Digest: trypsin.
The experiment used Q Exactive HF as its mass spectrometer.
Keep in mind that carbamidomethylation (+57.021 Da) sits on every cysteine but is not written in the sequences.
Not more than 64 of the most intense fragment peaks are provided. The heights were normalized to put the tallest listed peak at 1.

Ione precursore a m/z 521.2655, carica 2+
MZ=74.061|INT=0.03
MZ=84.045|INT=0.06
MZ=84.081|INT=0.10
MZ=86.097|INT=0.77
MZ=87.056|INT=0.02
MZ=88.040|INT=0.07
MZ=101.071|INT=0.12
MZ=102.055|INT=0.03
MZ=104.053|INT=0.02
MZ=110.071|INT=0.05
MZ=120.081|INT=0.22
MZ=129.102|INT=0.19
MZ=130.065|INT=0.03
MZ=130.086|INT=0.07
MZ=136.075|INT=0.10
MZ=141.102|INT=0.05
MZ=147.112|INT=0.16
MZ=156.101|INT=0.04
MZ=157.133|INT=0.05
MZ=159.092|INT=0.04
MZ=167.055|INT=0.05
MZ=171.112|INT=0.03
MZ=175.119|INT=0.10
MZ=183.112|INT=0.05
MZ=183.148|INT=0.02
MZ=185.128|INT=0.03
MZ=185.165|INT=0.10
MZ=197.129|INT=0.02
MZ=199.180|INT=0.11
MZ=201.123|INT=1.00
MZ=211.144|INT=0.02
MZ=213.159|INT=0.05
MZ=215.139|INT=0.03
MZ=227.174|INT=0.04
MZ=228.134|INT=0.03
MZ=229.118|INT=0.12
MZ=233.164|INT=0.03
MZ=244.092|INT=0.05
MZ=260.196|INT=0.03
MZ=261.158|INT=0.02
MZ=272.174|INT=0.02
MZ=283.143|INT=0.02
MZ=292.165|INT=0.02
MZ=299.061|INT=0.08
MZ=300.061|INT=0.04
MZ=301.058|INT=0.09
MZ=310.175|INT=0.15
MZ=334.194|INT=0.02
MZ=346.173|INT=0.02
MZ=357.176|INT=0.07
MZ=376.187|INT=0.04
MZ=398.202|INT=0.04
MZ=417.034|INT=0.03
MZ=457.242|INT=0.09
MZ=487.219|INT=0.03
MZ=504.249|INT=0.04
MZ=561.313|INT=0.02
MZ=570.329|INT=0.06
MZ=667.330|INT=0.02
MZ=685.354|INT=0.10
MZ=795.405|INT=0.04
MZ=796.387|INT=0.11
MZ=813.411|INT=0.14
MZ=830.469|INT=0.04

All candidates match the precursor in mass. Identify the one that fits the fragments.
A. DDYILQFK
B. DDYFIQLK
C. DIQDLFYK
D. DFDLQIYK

Option: C; peptide: DIQDLFYK.

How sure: very high, 99%
Peak identities: 147.112 = y1, 310.175 = y2, 457.242 = y3, 570.329 = y4, 685.354 = y5, 813.411 = y6, 229.118 = b2, 357.176 = b3, 129.102 = y1-18, 130.086 = y1-17, 292.165 = y2-18, 795.405 = y6-18, 796.387 = y6-17, 398.202 = y6-18^2+, 88.040 = a1, 201.123 = a2, 233.164 = internal-LF-28, 244.092 = internal-QD, 261.158 = internal-LF, 376.187 = internal-DLF, 84.045 = imm Q-17, 84.081 = imm K-17, 86.097 = imm L/I, 101.071 = imm Q, 120.081 = imm F, 136.075 = imm Y